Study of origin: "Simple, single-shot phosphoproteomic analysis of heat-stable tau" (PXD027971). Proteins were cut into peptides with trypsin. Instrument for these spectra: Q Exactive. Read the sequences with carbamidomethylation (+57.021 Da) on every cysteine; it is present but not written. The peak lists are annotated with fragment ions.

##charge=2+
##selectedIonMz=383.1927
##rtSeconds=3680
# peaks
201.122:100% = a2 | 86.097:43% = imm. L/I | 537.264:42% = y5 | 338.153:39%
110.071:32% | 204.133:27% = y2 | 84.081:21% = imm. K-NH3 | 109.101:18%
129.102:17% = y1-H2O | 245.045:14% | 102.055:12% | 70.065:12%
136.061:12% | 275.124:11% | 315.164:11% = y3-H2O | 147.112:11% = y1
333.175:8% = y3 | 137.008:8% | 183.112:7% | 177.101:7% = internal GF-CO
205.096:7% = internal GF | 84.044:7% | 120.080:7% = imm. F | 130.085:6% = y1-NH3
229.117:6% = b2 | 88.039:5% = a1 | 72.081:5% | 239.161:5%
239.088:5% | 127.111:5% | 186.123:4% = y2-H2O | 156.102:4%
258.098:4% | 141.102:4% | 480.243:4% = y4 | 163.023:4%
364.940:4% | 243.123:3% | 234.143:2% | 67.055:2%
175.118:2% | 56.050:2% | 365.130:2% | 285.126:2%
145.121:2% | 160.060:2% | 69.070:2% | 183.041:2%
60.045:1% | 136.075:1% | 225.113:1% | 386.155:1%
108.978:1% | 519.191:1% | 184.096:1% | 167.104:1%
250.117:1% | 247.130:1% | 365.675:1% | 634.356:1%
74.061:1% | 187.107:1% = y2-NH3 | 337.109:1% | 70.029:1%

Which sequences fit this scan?
DLGFQ[+0.9840]GK (confident, 99%)

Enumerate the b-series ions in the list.
b2.